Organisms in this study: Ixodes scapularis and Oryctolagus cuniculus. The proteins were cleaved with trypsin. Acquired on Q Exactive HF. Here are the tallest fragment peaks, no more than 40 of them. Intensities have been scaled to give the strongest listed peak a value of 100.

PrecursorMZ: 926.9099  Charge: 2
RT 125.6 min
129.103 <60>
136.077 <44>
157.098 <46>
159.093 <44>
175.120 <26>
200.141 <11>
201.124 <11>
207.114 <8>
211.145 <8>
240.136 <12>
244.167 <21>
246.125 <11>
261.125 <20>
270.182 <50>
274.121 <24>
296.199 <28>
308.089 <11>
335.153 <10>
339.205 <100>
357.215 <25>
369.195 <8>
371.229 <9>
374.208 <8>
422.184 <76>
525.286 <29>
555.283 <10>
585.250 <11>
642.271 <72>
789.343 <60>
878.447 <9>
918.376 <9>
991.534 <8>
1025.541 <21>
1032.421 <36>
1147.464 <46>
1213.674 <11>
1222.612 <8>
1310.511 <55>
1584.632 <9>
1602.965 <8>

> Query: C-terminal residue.
Arginine, written R.

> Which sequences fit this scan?
(carb)-LISWYDNEFGYSC(cam)R
How sure: good

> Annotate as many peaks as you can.
| m/z | ion |
|---|---|
| 175.120 | y1 |
| 335.153 | y2 |
| 422.184 | y3 |
| 585.250 | y4 |
| 642.271 | y5 |
| 789.343 | y6 |
| 918.376 | y7 |
| 1032.421 | y8 |
| 1147.464 | y9 |
| 1310.511 | y10 |
| 157.098 | b1 |
| 270.182 | b2 |
| 357.215 | b3 |
| 339.205 | b3-H2O |
| 525.286 | b4-H2O |
| 129.103 | a1 |
| 201.124 | int. IS |
| 246.125 | int. SW-CO |
| 274.121 | int. SW |
| 136.077 | Imm-Y |
| 159.093 | Imm-W |